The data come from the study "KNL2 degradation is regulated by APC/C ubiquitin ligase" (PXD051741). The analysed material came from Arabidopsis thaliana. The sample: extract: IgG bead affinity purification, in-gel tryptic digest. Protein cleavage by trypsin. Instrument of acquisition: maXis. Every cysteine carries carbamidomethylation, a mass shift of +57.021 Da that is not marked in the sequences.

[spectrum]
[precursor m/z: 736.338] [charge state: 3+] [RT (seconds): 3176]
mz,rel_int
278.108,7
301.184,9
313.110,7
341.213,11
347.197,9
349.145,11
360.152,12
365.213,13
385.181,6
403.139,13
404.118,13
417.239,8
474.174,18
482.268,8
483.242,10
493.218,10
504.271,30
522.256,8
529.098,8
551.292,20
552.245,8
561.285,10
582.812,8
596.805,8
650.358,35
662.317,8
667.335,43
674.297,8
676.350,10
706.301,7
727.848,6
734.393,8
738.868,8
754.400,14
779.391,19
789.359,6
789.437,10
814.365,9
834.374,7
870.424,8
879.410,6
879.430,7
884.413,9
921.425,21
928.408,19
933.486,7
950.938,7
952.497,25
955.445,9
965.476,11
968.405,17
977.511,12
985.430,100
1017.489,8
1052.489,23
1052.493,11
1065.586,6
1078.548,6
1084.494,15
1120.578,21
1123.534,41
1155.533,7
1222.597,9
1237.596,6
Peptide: unassigned